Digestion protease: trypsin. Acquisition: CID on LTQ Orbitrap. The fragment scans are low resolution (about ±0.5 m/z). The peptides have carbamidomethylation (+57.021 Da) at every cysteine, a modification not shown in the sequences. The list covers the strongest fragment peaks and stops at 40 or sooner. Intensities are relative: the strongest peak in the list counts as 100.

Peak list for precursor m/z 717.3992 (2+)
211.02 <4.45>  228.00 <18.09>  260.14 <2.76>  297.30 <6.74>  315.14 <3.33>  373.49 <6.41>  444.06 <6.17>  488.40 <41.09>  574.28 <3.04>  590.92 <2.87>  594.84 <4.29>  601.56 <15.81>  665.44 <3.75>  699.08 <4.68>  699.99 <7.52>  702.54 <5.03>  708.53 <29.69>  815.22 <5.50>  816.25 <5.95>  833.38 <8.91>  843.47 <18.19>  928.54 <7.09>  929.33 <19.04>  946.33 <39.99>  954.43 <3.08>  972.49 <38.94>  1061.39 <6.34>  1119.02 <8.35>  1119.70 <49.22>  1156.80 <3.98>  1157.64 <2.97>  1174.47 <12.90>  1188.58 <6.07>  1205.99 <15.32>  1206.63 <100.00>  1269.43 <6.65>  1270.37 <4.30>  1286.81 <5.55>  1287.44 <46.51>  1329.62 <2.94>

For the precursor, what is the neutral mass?
The neutral mass is 1432.784 Da, from (m/z − 1.00728) × 2.

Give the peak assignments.
b2-NH3 at 211.02 | b2 at 228.00 | y2 at 260.14 | b3-H2O at 297.30 | b3 at 315.14 | b4-H2O at 444.06 | y4 at 488.40 | b5-NH3 at 574.28 | y10-H2O²⁺ at 594.84 | y5 at 601.56 | precursor-H2O²⁺ at 708.53 | b7-H2O at 815.22 | b7-NH3 at 816.25 | b7 at 833.38 | y7 at 843.47 | b8-H2O at 928.54 | b8-NH3 at 929.33 | b8 at 946.33 | y8-H2O at 954.43 | y8 at 972.49 | b9 at 1061.39 | y9 at 1119.70 | b10 at 1174.47 | y10-H2O at 1188.58 | y10 at 1206.63 | b11-H2O at 1269.43 | b11-H2O iso1 at 1270.37 | b11 at 1287.44

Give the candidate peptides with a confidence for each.
NLSFEEILDLIK (confident)